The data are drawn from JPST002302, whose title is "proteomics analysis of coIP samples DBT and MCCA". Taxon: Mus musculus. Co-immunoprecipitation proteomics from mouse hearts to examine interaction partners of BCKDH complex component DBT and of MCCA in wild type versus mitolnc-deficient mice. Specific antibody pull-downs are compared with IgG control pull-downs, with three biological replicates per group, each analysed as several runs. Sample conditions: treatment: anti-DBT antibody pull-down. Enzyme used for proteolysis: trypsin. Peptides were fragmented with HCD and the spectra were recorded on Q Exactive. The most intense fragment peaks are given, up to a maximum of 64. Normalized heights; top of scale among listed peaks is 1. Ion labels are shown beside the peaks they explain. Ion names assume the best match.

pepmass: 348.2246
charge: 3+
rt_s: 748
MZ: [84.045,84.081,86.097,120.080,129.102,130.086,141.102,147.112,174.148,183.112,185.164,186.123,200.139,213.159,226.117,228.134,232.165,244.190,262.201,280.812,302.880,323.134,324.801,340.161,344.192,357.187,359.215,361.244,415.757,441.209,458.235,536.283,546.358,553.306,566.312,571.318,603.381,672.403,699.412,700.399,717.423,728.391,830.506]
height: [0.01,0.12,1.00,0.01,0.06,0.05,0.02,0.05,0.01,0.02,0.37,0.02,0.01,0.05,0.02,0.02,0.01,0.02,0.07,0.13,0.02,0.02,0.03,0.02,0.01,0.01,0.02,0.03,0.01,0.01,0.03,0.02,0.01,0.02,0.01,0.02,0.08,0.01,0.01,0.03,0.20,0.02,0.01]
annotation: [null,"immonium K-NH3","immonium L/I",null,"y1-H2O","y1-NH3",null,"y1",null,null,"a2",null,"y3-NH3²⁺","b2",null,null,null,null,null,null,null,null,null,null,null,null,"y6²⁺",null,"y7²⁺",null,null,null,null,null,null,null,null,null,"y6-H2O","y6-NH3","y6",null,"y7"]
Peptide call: VLIDSVLRK, probability 0.55
Measured neutral mass: 1041.652 Da